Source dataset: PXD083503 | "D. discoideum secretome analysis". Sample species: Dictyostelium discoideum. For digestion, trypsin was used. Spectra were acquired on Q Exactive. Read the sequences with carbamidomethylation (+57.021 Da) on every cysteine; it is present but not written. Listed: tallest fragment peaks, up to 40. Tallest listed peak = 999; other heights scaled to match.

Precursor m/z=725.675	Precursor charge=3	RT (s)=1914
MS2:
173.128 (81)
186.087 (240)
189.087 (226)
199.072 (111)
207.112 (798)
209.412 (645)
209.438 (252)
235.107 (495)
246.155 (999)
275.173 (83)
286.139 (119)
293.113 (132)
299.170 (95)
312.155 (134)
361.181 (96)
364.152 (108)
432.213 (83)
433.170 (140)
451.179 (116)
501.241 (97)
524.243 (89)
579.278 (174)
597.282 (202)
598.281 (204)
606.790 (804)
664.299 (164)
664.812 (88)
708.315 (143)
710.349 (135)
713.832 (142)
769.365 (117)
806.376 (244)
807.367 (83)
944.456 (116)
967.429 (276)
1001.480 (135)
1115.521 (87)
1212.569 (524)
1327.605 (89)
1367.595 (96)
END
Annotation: 246.155: y2 +AR | 361.181: y3 +N(+0.98) | 524.243: y4 +Y | 312.155: y5²⁺ +V | 710.349: y6 +S | 944.456: y8 +PH | 1001.480: y9 +G | 501.241: y9²⁺ | 1115.521: y10 +N | 1212.569: y11 +P | 606.790: y11²⁺ | 1327.605: y12 +D | 664.299: y12²⁺ | 713.832: y13²⁺ +V | 806.376: y15²⁺ +GQ | 235.107: b2 +AY | 364.152: b3 +E | 451.179: b4 +S | 598.281: y11-NH3²⁺ | 433.170: b4-H2O | 207.112: a2 | 186.087: internal GQ | 293.113: internal YE | 299.170: internal LGQ
Peptide candidates:
  AYESLGQVDPNGPHSVYN(+0.98)AR: very high
Theoretical neutral mass: 2174.0029 Da
Cleavages seen: 15 of 19
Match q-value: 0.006
Protein match: Probable GH family 25 lysozyme 2 (DDB_G0274181, Q86KC1)
Location: 49-68
Residues whose order the peaks leave open: A1-Y2, G6-Q7, P13-H14, A19-R20